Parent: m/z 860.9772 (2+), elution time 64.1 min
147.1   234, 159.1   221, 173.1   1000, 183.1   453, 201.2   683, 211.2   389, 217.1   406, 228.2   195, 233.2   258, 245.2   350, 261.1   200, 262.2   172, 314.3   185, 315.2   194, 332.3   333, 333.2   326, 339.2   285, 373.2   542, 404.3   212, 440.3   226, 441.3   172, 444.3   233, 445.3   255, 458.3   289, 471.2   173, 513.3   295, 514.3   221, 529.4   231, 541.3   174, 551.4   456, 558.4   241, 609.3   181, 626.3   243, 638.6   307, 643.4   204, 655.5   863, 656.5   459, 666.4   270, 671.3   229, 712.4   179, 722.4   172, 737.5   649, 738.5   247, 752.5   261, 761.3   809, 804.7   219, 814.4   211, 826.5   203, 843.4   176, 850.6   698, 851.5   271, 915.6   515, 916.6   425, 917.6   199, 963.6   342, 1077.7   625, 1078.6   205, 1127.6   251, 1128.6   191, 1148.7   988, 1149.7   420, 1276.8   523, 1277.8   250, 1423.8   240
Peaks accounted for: y1 = 147.1, y4 = 551.4, y5 = 666.4, y6 = 737.5, y7 = 850.6, y8 = 963.6, y9 = 1077.7, y10 = 1148.7, y11 = 1276.8, y12 = 1423.8, y12²⁺ = 712.4, y13²⁺ = 761.3, y14²⁺ = 804.7, b2 = 201.2, b4 = 445.3, b2-H2O = 183.1, b6-H2O = 626.3, a2 = 173.1, y6 13C = 738.5, y7 13C = 851.5, y9 13C = 1078.6, y10 13C = 1149.7, y11 13C = 1277.8
Best match: ISPFQANLIADTFRK
Estimated probability: 0.99
Modifications: none
Molecular formula: C79H125N21O22
Precursor mass error: +5.3 ppm
Explained intensity: 47%
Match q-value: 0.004
Protein's organism: Trypanosoma brucei
Specificity: one end was not made by the enzyme
Residues the ladder does not order: T12-R14

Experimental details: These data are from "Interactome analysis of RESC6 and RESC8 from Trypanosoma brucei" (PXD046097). Sample from Trypanosoma brucei. Experimental condition: strain: procyclic form 29-13; material: mitochondrial extract; extract: streptavidin pulldown of biotinylated proteins; genotype: RESC8-TurboID, RESC14 RNAi. Enzyme used for proteolysis: trypsin. The instrument in this experiment was Orbitrap Fusion Lumos; ions were fragmented by HCD. MS2 resolution: low (0.5 m/z tolerance).